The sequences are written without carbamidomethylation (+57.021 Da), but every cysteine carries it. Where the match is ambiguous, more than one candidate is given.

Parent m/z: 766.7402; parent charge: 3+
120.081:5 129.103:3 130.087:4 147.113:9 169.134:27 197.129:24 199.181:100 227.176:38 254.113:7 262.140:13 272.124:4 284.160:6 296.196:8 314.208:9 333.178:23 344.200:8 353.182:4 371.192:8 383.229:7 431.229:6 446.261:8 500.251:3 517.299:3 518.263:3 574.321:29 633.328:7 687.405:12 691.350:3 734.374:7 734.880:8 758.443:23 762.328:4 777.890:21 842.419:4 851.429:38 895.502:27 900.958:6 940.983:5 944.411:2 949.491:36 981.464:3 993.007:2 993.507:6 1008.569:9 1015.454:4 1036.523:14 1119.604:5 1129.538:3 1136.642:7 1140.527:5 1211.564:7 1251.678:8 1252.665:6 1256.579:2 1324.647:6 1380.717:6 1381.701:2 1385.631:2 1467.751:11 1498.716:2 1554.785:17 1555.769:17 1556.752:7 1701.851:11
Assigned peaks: y(1) +K 147.113; y(2) +D 262.140; y(3) +A 333.178; y(4) +I 446.261; y(5) +A 517.299; y(6) +G 574.321; y(7) +I 687.405; y(8) +A 758.443; y(9) +H 895.502; y(11) +QL 1136.642; y(12) +D 1251.678; y(13) +E 1380.717; y(14) +S 1467.751; y(14)++ 734.374; y(15) +S 1554.785; y(15)++ 777.890; y(16) +F 1701.851; y(16)++ 851.429; y(17)++ +V 900.958; y(18)++ +P 949.491; y(19)++ +S 993.007; y(20)++ +S 1036.523; y(20)+++ 691.350; b(2) +LI 227.176; b(3) +S 314.208; y(1)-H2O 129.103; y(1)-NH3 130.087; y(16)-H2O++ 842.419; y(18)-NH3++ 940.983; b(3)-H2O 296.196; b(4)-H2O 383.229; a(2) 199.181; int. PV-CO 169.134; int. PV 197.129; int. SSP-H2O 254.113; int. SSP 272.124; int. SPV 284.160; int. PVF 344.200; int. SSPV 371.192; int. SPVF 431.229; int. PVFSS 518.263; immonium F 120.081; y(14)++ 13C 734.880
Possible identities:
  LISSPVFSSEDQLHAIGAIADK (confidence 99%)
Formula: C102H164N26O34
Error: +3.7 ppm
Matched intensity: 85%
Cleavages seen: 19 of 21
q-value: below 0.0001
Source protein: ATP synthase subunit delta (atpH, Q57B85)

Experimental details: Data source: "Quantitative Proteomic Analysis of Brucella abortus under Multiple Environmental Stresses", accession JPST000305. The sample was obtained from Brucella abortus. Sample details: strain: 104-M; material: cells. Protein cleavage by trypsin. What were the spectra measured on? Q Exactive.